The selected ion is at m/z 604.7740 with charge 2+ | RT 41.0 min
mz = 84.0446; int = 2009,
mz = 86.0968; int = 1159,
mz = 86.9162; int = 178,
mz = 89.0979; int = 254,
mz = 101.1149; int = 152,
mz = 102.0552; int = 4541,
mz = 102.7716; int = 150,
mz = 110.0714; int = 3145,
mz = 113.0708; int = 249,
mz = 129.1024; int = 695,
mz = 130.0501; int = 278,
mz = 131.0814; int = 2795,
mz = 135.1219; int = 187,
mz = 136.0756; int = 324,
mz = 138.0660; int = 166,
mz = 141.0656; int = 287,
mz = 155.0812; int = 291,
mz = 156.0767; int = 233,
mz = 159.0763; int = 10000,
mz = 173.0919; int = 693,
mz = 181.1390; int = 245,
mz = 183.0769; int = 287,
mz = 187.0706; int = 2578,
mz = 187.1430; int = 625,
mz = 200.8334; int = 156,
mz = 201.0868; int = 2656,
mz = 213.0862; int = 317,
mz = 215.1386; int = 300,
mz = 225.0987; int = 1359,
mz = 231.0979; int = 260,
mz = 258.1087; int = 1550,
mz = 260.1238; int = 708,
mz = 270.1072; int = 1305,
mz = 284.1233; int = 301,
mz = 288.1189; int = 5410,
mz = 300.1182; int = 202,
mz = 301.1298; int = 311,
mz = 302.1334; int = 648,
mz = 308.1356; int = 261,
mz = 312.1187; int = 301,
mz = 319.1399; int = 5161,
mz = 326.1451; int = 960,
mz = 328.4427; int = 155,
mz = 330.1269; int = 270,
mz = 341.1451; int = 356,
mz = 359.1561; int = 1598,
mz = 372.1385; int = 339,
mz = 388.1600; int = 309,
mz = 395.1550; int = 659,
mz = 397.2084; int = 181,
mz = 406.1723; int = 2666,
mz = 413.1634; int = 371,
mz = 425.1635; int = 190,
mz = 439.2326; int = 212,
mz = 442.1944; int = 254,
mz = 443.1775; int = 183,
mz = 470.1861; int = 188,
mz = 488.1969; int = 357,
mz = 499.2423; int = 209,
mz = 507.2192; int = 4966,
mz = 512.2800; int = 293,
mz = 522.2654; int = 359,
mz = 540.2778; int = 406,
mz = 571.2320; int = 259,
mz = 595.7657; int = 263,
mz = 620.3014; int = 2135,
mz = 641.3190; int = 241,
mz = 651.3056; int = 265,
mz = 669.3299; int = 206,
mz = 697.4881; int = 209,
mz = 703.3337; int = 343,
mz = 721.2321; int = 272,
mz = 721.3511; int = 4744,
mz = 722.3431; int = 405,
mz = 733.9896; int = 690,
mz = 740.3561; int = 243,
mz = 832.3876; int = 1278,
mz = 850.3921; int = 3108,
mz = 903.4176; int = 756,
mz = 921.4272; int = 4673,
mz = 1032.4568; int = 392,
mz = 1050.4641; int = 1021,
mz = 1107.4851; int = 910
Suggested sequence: TGEAETITSHY
Confidence: 99%
Theoretical neutral mass: 1207.5357 Da; Share of listed intensity explained: 89%; Bond coverage: 9 of 10; From protein: ER lumen protein-retaining receptor 1 (KDELR1, P24390); Position in protein: 141-151; Neutral mass: 1207.533 Da
Annotated peaks: immonium E-H2O 84.0446, immonium L/I 86.0968, immonium E 102.0552, immonium H 110.0714, a2 131.0814, immonium Y 136.0756, b2-H2O 141.0656, b2 159.0763, EA-CO internal 173.0919, EA-H2O internal 183.0769, GE internal 187.0706, TI-CO internal 187.1430, EA internal 201.0868, ET-H2O internal 213.0862, TI internal 215.1386, SH internal 225.0987, ET internal 231.0979, GEA internal 258.1087, a3 260.1238, b3-H2O 270.1072, AET-H2O internal 284.1233, b3 288.1189, y2-H2O 301.1298, AET internal 302.1334, TSH-H2O internal 308.1356, EAE-H2O internal 312.1187, y2 319.1399, TSH internal 326.1451, EAE internal 330.1269, b4-H2O 341.1451, b4 359.1561, y3-H2O 388.1600, y3 406.1723, ITSH internal 439.2326, b5-H2O 470.1861, b5 488.1969, y4 507.2192, b6-H2O 571.2320, precursor-H2O^2 595.7657, y5 620.3014, y6-H2O 703.3337, y6 721.3511, y7-H2O 832.3876, y7 850.3921, y8-H2O 903.4176, y8 921.4272, y9-H2O 1032.4568, y9 1050.4641, y10 1107.4851

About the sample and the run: Sample from Homo sapiens. The sample: strain: HCA2-hTert; material: primary fibroblasts; genotype: ATG7 knockout; treatment: heavy SILAC labeling (13C6 Arg, 13C6 Lys); time: 6 days of labeling; medium: SILAC MEM with 15% dialyzed FBS; setting: confluent quiescent culture. Fragmentation used: HCD.